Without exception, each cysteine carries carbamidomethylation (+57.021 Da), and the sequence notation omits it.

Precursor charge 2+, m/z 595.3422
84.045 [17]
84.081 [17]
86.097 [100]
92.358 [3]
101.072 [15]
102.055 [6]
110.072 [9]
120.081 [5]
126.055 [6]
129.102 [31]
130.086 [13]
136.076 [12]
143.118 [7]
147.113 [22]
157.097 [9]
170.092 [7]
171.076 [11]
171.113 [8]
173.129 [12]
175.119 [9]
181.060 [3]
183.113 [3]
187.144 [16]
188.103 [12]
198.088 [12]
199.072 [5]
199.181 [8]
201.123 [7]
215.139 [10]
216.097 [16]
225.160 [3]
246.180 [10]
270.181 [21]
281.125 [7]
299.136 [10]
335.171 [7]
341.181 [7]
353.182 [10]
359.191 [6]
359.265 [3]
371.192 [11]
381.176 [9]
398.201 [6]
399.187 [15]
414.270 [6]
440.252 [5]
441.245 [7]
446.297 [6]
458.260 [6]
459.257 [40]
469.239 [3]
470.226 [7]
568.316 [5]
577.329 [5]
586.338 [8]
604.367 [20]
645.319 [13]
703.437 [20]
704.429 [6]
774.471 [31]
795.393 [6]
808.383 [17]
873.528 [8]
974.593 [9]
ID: QSTVAVSASLVK
Estimated probability: 99%
Next best: nothing close
Modifications: none | Calculated mass: 1188.6714 Da | Mass error: -1.3 ppm | Source protein: Elongation factor Ts, mitochondrial (LOC100797166, I1J7Z7) | Location: 924-935 | Measured neutral mass: 1188.670 Da | Order not fixed by the main ion series: Q1-S2, S7-A8
Explained peaks:
| m/z | ion |
|---|---|
| 84.05 | imm Q-NH3 |
| 84.08 | imm K-NH3 |
| 86.10 | imm L/I |
| 101.07 | a1 |
| 129.10 | y1-H2O |
| 130.09 | y1-NH3 |
| 143.12 | int VA-CO |
| 147.11 | y1 |
| 171.11 | int VA |
| 173.13 | int TV-CO |
| 183.11 | int TV-H2O |
| 188.10 | a2 |
| 198.09 | b2-H2O |
| 199.07 | b2-NH3 |
| 201.12 | int TV |
| 216.10 | b2 |
| 246.18 | y2 |
| 299.14 | b3-H2O |
| 359.19 | int STVA |
| 359.27 | y3 |
| 398.20 | b4-H2O |
| 399.19 | b4-NH3 |
| 446.30 | y4 |
| 469.24 | b5-H2O |
| 470.23 | b5-NH3 |
| 586.34 | p-H2O²⁺ |
| 604.37 | y6 |
| 703.44 | y7 |
| 774.47 | y8 |
| 873.53 | y9 |
| 974.59 | y10 |
Looks chimeric with: GVILYGEPGTGK/2 at m/z 595.82, with b2 157.10, b3 270.18, y5 459.26, y7 645.32, y8 808.38

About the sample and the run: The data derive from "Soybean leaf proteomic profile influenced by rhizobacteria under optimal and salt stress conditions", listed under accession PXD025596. The biological source of the sample is Glycine max. Protein digestion was performed with trypsin. The data come from Q Exactive HF.